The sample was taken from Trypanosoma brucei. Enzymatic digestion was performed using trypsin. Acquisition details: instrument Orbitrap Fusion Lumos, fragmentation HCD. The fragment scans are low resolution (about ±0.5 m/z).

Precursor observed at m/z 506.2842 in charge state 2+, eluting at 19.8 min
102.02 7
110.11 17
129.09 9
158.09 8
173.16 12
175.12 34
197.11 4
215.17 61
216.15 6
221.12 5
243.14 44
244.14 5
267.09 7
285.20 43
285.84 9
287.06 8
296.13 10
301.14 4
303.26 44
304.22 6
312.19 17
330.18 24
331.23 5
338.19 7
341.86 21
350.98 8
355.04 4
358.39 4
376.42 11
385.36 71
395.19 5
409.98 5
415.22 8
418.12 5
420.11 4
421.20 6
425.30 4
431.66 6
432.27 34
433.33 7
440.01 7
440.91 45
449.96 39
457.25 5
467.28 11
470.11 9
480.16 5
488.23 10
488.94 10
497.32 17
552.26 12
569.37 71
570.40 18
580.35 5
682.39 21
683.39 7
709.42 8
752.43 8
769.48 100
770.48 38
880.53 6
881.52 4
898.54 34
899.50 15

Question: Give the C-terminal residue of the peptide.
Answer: Arginine, R.

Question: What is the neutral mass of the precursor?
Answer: It is 1010.554 Da, since (m/z − 1.00728) × 2 gives that value.

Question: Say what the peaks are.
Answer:
m/z 175.12: y1 +R
m/z 303.26: y2 +K
m/z 432.27: y3 +E
m/z 569.37: y4 +H
m/z 682.39: y5 +L
m/z 341.86: y5++
m/z 769.48: y6 +S
m/z 385.36: y6++
m/z 898.54: y7 +E
m/z 449.96: y7++
m/z 243.14: b2 +LE
m/z 330.18: b3 +S
m/z 580.35: b5 +LH
m/z 709.42: b6 +E
m/z 158.09: y1-NH3
m/z 552.26: y4-NH3
m/z 752.43: y6-NH3
m/z 376.42: y6-H2O++
m/z 880.53: y7-H2O
m/z 312.19: b3-H2O
m/z 425.30: b4-H2O
m/z 215.17: a2
m/z 285.20: y2-H2O or y4++
m/z 497.32: precursor-H2O++
m/z 110.11: Imm-H
m/z 433.33: y3 M+1
m/z 570.40: y4 M+1
m/z 683.39: y5 M+1
m/z 770.48: y6 M+1
m/z 899.50: y7 M+1

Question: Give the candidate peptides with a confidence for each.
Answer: LESLHEKR
Confidence: confident, 99%
Other possibilities: none